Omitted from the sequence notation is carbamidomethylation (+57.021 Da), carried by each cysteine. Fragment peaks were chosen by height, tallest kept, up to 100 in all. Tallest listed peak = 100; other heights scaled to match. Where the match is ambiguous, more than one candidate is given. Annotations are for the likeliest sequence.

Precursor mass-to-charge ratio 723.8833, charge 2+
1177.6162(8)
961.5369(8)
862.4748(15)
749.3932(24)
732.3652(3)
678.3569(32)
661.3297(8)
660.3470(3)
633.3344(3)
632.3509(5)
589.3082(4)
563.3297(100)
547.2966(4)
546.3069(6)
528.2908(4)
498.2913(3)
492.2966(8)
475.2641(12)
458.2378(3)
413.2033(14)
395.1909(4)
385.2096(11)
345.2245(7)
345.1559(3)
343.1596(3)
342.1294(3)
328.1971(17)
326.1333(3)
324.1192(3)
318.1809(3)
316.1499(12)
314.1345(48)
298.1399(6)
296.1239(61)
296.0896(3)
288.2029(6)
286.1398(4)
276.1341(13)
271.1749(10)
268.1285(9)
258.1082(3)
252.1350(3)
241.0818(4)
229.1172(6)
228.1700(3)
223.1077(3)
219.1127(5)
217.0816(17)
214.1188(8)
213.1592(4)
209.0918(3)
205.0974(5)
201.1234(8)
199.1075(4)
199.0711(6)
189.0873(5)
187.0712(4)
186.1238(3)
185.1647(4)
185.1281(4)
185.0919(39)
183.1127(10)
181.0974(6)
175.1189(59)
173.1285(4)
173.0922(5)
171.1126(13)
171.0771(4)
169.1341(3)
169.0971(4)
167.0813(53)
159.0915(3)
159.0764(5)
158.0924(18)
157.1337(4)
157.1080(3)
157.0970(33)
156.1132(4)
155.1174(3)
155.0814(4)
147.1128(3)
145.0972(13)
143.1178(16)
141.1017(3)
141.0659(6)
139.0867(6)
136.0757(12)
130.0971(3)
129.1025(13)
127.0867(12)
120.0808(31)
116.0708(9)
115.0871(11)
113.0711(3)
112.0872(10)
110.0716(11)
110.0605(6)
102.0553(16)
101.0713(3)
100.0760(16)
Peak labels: 563.3297 y5; 296.1239 int PSE-H2O; 175.1189 y1; 314.1345 int PSE; 678.3569 y6; 120.0808 imm F; 749.3932 y7; 158.0924 y1-NH3; 328.1971 y3-NH3; 102.0553 imm E; 862.4748 y8; 413.2033 int PSEV; 145.0972 a2; 276.1341 int AFG; 316.1499 int SEV; 475.2641 y4-NH3; 271.1749 y2-NH3; 112.0872 imm R-NH3; 268.1285 int TPS-H2O; 661.3297 y6-NH3; 1177.6162 y11; 961.5369 y9; 492.2966 y4; 345.2245 y3; 288.2029 y2; 546.3069 y5-NH3; 298.1399 int SEV-H2O; 173.0922 b2; 155.0814 b2-H2O; 286.1398 int TPS; 589.3082 y11 2+; 318.1809 int FGL; 258.1082 int AN[+0.9840]A; 732.3652 y7-NH3; 252.1350 b3-H2O; 157.1080 y1-H2O
Top hit: ATPSEVLAN[+0.9840]AFGLR
Probability: 0.99
Not ruled out: n/a
Modified residues: deamidation on N9
Mass error: +0.4 ppm
Matched intensity: 56%
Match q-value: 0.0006
Precursor neutral mass: 1445.752 Da

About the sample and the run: The proteins underwent trypsin digestion. Fragmentation was carried out by HCD.